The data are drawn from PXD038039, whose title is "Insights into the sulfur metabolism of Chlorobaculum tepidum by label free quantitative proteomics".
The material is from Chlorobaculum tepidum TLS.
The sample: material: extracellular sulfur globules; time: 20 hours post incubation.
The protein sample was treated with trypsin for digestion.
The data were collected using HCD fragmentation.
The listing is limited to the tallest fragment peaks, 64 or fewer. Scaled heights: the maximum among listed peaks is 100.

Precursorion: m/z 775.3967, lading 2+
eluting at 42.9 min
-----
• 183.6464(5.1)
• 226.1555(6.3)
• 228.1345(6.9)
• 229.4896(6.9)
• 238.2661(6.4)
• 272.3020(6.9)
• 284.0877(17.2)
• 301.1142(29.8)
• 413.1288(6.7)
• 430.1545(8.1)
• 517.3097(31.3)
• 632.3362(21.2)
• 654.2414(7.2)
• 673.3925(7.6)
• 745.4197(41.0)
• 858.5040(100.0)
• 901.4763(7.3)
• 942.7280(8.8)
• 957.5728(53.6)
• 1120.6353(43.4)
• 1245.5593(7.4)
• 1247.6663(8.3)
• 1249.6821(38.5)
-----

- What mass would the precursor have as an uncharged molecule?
  1548.779 Da, obtained as 2 × (m/z − 1.00728).

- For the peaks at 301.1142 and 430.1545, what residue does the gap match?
  Here the gap is 129.0403, a match for glutamate (E) with its residue mass of 129.0426.

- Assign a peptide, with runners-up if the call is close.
  NGEEYVLIDTAGLR
Assignment confidence: 99%

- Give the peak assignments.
  - 284.09: b3-NH3
- 301.11: b3
- 413.13: b4-NH3
- 430.15: b4
- 517.31: y5
- 632.34: y6
- 745.42: y7
- 858.50: y8
- 957.57: y9
- 1120.64: y10
- 1245.56: b12-NH3
- 1249.68: y11

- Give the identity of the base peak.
  Identity of m/z 858.5040: y8 - the last 8 residues (LIDTAGLR), charge 1+.